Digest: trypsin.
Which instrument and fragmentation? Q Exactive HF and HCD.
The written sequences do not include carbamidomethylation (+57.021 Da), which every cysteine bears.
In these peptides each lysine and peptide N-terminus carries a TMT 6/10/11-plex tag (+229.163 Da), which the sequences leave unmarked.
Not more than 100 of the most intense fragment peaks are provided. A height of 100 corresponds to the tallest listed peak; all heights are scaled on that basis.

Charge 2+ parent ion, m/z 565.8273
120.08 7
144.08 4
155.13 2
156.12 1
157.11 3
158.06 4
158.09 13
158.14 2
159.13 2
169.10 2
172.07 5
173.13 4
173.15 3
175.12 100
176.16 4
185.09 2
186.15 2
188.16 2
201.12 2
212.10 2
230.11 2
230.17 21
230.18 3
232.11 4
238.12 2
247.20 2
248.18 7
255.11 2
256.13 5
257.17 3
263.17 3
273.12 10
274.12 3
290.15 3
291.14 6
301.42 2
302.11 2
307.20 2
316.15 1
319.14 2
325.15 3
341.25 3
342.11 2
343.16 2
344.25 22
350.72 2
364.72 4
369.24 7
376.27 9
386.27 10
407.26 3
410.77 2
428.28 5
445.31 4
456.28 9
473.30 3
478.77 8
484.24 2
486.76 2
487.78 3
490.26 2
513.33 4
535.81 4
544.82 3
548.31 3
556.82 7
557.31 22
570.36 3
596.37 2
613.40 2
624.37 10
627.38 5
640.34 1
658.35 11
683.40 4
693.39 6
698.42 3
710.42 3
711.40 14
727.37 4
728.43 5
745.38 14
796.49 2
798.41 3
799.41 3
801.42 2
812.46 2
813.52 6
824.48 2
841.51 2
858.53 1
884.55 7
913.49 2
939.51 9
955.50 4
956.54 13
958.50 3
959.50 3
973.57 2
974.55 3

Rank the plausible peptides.
RSPASIDR
Assignment confidence: 0.99

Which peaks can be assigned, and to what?
175.12 → y1+
290.15 → y2+
490.26 → y4+
658.35 → y6+
745.38 → y7+
386.27 → b1+
473.30 → b2+
570.36 → b3+
728.43 → b5+
364.72 → b5++
841.51 → b6+
956.54 → b7+
478.77 → b7++
157.11 → y1-H2O+
158.09 → y1-NH3+
273.12 → y2-NH3+
640.34 → y6-H2O+
727.37 → y7-H2O+
456.28 → b2-NH3+
624.37 → b4-NH3+
710.42 → b5-H2O+
711.40 → b5-NH3+
824.48 → b6-NH3+
939.51 → b7-NH3+
445.31 → a2+
813.52 → a6+
556.82 → parent-H2O++
557.31 → parent-NH3++
169.10 → internal-PA
173.13 → internal-SI-CO
185.09 → internal-SP
201.12 → internal-SI
238.12 → internal-SPA-H2O
256.13 → internal-SPA
316.15 → internal-SID
343.16 → internal-SPAS
484.24 → internal-PASID
230.17 → intact tag

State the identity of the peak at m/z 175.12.
m/z 175.12: y1+, the last residue (R), charge 1+.

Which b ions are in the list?
b1, b2, b3, b5, b6 and b7.